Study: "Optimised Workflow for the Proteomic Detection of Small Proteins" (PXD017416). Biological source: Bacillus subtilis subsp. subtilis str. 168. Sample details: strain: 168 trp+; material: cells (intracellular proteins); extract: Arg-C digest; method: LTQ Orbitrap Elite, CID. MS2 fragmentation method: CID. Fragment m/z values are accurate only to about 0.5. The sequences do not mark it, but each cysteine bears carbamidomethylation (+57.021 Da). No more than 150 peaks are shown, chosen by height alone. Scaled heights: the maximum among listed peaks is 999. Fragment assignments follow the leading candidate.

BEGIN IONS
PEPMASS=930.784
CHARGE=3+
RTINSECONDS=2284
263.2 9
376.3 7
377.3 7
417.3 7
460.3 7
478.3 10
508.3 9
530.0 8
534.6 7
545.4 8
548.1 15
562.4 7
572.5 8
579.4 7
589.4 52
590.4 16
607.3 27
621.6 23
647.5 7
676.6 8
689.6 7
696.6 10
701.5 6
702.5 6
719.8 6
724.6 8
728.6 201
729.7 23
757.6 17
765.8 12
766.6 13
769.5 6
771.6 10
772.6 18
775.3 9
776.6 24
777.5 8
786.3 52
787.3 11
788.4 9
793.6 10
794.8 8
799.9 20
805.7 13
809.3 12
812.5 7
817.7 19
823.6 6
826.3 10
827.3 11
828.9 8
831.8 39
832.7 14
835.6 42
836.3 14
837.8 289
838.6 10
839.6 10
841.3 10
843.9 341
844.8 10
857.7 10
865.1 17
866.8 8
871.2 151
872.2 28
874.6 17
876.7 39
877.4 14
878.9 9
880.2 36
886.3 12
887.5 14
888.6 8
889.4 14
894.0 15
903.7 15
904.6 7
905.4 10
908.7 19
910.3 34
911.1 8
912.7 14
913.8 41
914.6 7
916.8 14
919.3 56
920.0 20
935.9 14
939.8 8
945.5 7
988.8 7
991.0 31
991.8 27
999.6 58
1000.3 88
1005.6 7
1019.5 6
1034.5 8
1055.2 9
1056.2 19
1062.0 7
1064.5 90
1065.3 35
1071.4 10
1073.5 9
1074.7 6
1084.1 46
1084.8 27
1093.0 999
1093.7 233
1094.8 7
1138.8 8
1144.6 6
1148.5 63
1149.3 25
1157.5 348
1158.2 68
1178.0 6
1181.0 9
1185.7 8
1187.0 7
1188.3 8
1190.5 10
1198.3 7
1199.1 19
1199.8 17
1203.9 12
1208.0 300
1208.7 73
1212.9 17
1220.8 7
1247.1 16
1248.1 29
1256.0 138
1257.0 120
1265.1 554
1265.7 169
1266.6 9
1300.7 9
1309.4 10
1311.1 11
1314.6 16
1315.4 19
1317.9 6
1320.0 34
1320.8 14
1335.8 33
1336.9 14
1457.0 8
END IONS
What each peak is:
* 589.4 = b5-H2O
* 590.4 = b5-H2O 13C
* 607.3 = b5
* 621.6 = y9^2
* 728.6 = y11^2
* 835.6 = y13^2
* 837.8 = y21-H2O^3 or y21-NH3^3
* 843.9 = y21^3
* 871.2 = y14^2
* 876.7 = y22^3
* 999.6 = y16^2
* 1064.5 = y17^2
* 1093.0 = y18^2
* 1157.5 = y19^2
* 1208.0 = y20^2
* 1256.0 = y21-H2O^2 or y21-NH3^2
* 1265.1 = y21^2
* 1335.8 = b12
* 1336.9 = b12 13C
Call: YVNTEGEQEAVDTLFYKRTEIER
Match probability: 0.99
Modifications: none | Elemental formula: C122H188N32O43 | Bonds covered: 11 of 22 | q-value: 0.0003 | From protein: 3-isopropylmalate dehydrogenase (leuB, P05645) | Protein positions: 149-171 | Species: Bacillus subtilis | Residues the ladder does not order: Q8-E9, V11-D12, T13-L14, F15-R23